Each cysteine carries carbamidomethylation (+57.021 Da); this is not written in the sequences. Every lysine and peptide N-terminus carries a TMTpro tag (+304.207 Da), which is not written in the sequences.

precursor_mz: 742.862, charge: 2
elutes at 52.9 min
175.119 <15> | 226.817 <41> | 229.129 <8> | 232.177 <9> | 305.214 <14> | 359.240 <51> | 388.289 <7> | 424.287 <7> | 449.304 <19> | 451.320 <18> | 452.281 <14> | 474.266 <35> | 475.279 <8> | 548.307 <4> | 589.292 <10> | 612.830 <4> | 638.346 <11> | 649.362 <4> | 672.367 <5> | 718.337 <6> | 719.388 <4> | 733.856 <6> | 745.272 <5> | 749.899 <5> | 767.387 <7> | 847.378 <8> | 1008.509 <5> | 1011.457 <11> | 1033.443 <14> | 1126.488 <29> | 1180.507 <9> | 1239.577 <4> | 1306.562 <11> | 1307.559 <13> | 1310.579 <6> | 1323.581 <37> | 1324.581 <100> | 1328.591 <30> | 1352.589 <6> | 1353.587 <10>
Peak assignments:
* 175.119 = y1 +R
* 359.240 = y3 +IA
* 474.266 = y4 +D
* 589.292 = y5 +D
* 718.337 = y6 +E
* 847.378 = y7 +E
* 1033.443 = y9 +GE
* 452.281 = b1 +F
* 638.346 = b3 +GE
* 767.387 = b4 +E
* 1011.457 = b6 +ED
* 1126.488 = b7 +D
* 1239.577 = b8 +I
* 229.129 = y2-NH3
* 424.287 = a1
* 733.856 = p-H2O^2
* 305.214 = whole tag
Sequence: FGEEEDDIAR (firm)
PTMs: only the fixed ones
Calculated mass: 1483.7115 Da
Intensity explained: 41%

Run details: The digestion used trypsin. Run on Orbitrap Fusion Lumos.